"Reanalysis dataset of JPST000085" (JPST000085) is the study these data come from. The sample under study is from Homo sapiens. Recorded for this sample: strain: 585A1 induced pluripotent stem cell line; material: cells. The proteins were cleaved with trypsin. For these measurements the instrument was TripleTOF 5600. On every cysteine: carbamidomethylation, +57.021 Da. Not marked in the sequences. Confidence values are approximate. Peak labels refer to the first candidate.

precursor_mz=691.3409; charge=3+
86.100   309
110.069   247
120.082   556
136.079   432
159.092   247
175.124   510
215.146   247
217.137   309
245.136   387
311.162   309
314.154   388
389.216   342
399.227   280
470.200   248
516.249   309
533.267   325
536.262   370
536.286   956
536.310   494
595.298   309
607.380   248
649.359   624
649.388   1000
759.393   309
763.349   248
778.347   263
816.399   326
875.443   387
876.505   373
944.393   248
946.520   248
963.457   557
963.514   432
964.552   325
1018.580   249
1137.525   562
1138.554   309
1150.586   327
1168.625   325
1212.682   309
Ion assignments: 389.216 y3+ +VDR | 536.286 y4+ +F | 649.359 y5+ +L | 876.505 y7+ +NL | 963.514 y8+ +S | 245.136 b2+ +IM | 1150.586 y10-NH3+ | 314.154 b3-H2O+ | 944.393 b9-H2O+ | 217.137 a2+ | 120.082 F immonium
Sequence: IMSSLEDEGFSNLLFVDR (confidence 0.90)
Modified residues: none
Precursor mass error: +3.7 ppm
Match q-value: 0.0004
Organism: Homo sapiens
Measured neutral mass: 2071.001 Da